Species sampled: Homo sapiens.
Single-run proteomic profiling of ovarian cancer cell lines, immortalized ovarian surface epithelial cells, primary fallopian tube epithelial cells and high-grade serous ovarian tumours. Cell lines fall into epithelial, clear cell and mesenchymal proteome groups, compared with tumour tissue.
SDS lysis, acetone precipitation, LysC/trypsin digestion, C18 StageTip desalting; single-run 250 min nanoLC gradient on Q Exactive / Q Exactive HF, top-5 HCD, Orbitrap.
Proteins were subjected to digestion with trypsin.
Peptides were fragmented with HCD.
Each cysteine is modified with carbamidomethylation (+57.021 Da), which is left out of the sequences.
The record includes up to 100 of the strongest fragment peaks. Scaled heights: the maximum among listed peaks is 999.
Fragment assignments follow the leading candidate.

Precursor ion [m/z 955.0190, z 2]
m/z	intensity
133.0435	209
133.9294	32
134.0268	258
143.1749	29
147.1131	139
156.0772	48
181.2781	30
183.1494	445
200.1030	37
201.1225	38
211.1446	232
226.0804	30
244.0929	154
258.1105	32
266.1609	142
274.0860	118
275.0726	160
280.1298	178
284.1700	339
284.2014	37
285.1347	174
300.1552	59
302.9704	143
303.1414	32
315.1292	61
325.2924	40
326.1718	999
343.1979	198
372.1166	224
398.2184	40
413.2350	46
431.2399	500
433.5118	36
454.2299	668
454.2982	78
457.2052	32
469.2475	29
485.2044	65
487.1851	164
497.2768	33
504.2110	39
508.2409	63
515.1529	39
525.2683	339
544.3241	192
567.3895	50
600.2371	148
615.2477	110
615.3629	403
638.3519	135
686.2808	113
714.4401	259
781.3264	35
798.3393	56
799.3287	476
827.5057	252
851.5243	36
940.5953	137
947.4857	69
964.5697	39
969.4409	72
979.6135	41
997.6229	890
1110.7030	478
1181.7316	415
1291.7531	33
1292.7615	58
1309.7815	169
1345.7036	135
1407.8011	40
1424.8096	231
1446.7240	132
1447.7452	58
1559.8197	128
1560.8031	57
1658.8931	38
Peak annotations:
m/z 133.0435: C(cam) immonium
m/z 147.1131: y1
m/z 183.1494: internal PL-CO
m/z 200.1030: internal QA
m/z 211.1446: internal PL
m/z 244.0929: internal DQ
m/z 266.1609: y2-H2O
m/z 284.1700: y2
m/z 285.1347: internal FH
m/z 315.1292: internal DQA
m/z 326.1718: internal PLD
m/z 398.2184: internal IFH
m/z 431.2399: y3
m/z 454.2299: internal PLDQ
m/z 525.2683: internal PLDQA
m/z 544.3241: y4
m/z 600.2371: b5
m/z 615.3629: y5
m/z 638.3519: internal PLDQAI
m/z 714.4401: y6
m/z 781.3264: b7-H2O
m/z 799.3287: b7
m/z 827.5057: y7
m/z 940.5953: y8
m/z 969.4409: b9
m/z 997.6229: y9
m/z 1110.7030: y10
m/z 1181.7316: y11
m/z 1292.7615: y12-NH3
m/z 1309.7815: y12
m/z 1407.8011: y13-NH3
m/z 1424.8096: y13
Call: [Carbamyl]-ACPLDQAIGLLVAIFHK
Est. probability: 99%
Lower-ranked matches: none in contention
Mods: carbamylation on the N-terminus; Elemental formula: C87H141N23O23S; Calculated mass: 1908.0291 Da; Error: -3.0 ppm; Intensity explained: 72%; Backbone bonds with an ion: 13 of 16; Measured neutral mass: 1908.023 Da; Order not shown by the fragments: A1-L4